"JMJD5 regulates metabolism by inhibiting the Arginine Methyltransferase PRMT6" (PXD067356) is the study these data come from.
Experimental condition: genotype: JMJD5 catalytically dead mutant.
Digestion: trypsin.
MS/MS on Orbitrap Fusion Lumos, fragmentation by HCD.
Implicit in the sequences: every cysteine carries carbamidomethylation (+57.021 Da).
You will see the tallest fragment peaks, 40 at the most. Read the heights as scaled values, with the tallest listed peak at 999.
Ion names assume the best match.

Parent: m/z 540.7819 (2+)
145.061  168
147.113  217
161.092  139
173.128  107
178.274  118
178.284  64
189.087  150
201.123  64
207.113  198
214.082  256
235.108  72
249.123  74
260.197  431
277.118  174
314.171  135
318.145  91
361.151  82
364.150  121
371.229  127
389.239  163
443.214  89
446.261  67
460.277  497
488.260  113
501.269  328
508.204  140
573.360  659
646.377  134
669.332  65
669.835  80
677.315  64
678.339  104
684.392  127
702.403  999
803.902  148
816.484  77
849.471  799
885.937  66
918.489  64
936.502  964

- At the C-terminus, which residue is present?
  Lysine (K)

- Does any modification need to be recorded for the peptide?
  Yes - carbamylation on the N-terminus.

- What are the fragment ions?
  {"147.113": "y1", "260.197": "y2", "389.239": "y3", "460.277": "y4", "573.360": "y5", "702.403": "y6", "849.471": "y7", "936.502": "y8", "145.061": "b1", "508.204": "b4", "371.229": "y3-H2O", "684.392": "y6-H2O", "918.489": "y8-H2O", "214.082": "b2-H2O", "361.151": "b3-H2O", "207.113": "int SF-CO", "235.108": "int SF", "249.123": "int FE-CO", "277.118": "int FE", "314.171": "int EIA", "364.150": "int SFE", "443.214": "int EIAE"}

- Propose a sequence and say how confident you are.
  [+43.0058]-TSFEIAELK
P(correct): 90%
Not ruled out: none close